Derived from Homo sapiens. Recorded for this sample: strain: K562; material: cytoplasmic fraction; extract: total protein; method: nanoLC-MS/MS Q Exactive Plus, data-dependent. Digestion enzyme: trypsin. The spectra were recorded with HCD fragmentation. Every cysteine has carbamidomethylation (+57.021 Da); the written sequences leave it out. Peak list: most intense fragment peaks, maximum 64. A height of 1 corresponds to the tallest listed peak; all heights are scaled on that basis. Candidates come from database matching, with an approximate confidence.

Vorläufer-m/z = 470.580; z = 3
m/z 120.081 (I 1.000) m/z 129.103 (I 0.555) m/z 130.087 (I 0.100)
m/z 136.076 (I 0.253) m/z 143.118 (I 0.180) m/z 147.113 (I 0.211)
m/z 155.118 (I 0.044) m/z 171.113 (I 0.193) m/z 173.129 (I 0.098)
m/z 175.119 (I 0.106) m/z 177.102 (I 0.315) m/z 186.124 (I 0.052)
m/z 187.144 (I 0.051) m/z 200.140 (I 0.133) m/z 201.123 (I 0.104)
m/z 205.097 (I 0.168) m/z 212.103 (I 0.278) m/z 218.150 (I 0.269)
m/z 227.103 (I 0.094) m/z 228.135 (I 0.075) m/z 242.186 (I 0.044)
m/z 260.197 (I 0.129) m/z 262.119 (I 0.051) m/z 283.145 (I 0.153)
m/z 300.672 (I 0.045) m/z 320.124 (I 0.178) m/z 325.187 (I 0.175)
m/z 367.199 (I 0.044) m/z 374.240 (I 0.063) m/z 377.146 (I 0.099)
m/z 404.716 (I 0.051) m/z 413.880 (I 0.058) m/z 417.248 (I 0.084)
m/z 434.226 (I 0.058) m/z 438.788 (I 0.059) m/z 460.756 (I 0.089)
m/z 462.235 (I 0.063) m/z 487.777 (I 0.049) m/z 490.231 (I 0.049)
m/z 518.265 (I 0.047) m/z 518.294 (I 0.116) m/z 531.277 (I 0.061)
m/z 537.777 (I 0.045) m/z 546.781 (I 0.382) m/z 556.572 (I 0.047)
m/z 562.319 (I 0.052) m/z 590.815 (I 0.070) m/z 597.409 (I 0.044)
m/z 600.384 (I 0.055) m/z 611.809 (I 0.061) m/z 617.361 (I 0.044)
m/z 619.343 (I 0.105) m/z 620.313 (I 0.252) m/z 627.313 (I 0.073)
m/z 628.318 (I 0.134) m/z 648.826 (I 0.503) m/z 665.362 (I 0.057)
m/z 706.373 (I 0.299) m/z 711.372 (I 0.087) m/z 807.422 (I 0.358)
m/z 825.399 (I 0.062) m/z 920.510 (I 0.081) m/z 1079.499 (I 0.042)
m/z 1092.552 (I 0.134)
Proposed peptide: LGFGDLTSGKSEAK
Estimated confidence: near certain, 99%
PTMs: none; Calculated monoisotopic mass: 1408.7198 Da; Explained intensity: 68%; Stretches of unproven order: S11-E12
Matched peaks:
m/z 120.081 (I 1.000) [imm(F)] m/z 129.103 (I 0.555) [y1-18] m/z 130.087 (I 0.100) [y1-17]
m/z 136.076 (I 0.253) [unassigned] m/z 143.118 (I 0.180) [a2] m/z 147.113 (I 0.211) [y1]
m/z 155.118 (I 0.044) [unassigned] m/z 171.113 (I 0.193) [b2] m/z 173.129 (I 0.098) [unassigned]
m/z 175.119 (I 0.106) [unassigned] m/z 177.102 (I 0.315) [GF-28 internal] m/z 186.124 (I 0.052) [GK internal]
m/z 187.144 (I 0.051) [unassigned] m/z 200.140 (I 0.133) [y2-18] m/z 201.123 (I 0.104) [y2-17]
m/z 205.097 (I 0.168) [GF internal] m/z 212.103 (I 0.278) [unassigned] m/z 218.150 (I 0.269) [y2]
m/z 227.103 (I 0.094) [unassigned] m/z 228.135 (I 0.075) [unassigned] m/z 242.186 (I 0.044) [unassigned]
m/z 260.197 (I 0.129) [unassigned] m/z 262.119 (I 0.051) [GFG internal] m/z 283.145 (I 0.153) [unassigned]
m/z 300.672 (I 0.045) [unassigned] m/z 320.124 (I 0.178) [FGD internal] m/z 325.187 (I 0.175) [unassigned]
m/z 367.199 (I 0.044) [unassigned] m/z 374.240 (I 0.063) [unassigned] m/z 377.146 (I 0.099) [GFGD internal]
m/z 404.716 (I 0.051) [unassigned] m/z 413.880 (I 0.058) [y12(3+)] m/z 417.248 (I 0.084) [unassigned]
m/z 434.226 (I 0.058) [y4] m/z 438.788 (I 0.059) [unassigned] m/z 460.756 (I 0.089) [y9(2+)]
m/z 462.235 (I 0.063) [a5] m/z 487.777 (I 0.049) [unassigned] m/z 490.231 (I 0.049) [b5]
m/z 518.265 (I 0.047) [y10(2+)] m/z 518.294 (I 0.116) [unassigned] m/z 531.277 (I 0.061) [unassigned]
m/z 537.777 (I 0.045) [y11-18(2+)] m/z 546.781 (I 0.382) [y11(2+)] m/z 556.572 (I 0.047) [unassigned]
m/z 562.319 (I 0.052) [y5] m/z 590.815 (I 0.070) [unassigned] m/z 597.409 (I 0.044) [unassigned]
m/z 600.384 (I 0.055) [unassigned] m/z 611.809 (I 0.061) [unassigned] m/z 617.361 (I 0.044) [unassigned]
m/z 619.343 (I 0.105) [y6] m/z 620.313 (I 0.252) [y12(2+)] m/z 627.313 (I 0.073) [unassigned]
m/z 628.318 (I 0.134) [unassigned] m/z 648.826 (I 0.503) [y13(2+)] m/z 665.362 (I 0.057) [unassigned]
m/z 706.373 (I 0.299) [y7] m/z 711.372 (I 0.087) [unassigned] m/z 807.422 (I 0.358) [y8]
m/z 825.399 (I 0.062) [unassigned] m/z 920.510 (I 0.081) [y9] m/z 1079.499 (I 0.042) [unassigned]
m/z 1092.552 (I 0.134) [y11]